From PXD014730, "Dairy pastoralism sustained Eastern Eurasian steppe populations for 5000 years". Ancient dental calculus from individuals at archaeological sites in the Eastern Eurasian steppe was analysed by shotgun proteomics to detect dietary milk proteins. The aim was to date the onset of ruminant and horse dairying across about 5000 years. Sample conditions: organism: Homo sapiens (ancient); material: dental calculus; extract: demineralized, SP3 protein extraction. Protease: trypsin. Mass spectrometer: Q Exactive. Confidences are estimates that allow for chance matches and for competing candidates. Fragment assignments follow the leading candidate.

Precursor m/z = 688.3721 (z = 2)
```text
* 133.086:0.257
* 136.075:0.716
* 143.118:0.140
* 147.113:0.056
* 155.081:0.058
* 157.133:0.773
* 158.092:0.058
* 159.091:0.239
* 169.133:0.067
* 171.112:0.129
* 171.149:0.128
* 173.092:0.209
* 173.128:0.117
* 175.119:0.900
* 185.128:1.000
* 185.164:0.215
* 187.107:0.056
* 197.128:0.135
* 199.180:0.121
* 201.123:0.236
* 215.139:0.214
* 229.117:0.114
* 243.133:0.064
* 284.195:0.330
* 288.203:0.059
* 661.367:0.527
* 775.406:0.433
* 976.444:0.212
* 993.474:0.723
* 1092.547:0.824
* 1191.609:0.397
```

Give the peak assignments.
185.128 b2, 175.119 y1, 1092.547 y8, 157.133 a2, 993.474 y7, 661.367 y5, 775.406 y6, 1191.609 y9, 284.195 b3, 159.091 W immonium, 976.444 y7-NH3, 288.203 y2, 158.092 y1-NH3

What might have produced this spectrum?
ALVVW[Dioxidation]NPEFLR
Probability correct: 90%

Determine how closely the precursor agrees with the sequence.
The error is 0.0 ppm relative to the theoretical m/z of 688.3721.